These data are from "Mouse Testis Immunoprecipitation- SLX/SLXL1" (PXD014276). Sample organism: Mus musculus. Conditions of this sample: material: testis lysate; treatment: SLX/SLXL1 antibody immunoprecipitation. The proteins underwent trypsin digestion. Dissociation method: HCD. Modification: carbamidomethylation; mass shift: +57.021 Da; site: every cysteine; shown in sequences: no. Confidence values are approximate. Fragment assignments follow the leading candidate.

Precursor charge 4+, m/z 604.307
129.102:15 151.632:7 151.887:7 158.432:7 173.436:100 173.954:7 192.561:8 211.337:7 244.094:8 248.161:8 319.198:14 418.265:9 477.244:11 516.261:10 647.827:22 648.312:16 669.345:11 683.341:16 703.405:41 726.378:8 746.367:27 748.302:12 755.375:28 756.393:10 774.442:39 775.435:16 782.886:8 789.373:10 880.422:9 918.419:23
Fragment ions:
y2 +TK	248.161
y3 +A	319.198
y4 +V	418.265
y7 +GDL	703.405
y8 +A	774.442
b11^2	647.827
b12^2 +A	683.341
b14^2 +SG	755.375
y1-H2O	129.102
y11-H2O^2	516.261
b14-H2O^2	746.367
internal-AGD	244.094
Rank 1: KIEEDRFAFTGASGMAGDLVATK
Confidence in the match: good, 90%
Theoretical neutral mass: 2413.1948 Da
Matched intensity: 46%
Cleavages seen: 8 of 22
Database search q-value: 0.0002
Protein: Coiled-coil domain-containing protein 13 (Ccdc13, D3YV10)
Protein positions: 114-136
Measured neutral mass: 2413.199 Da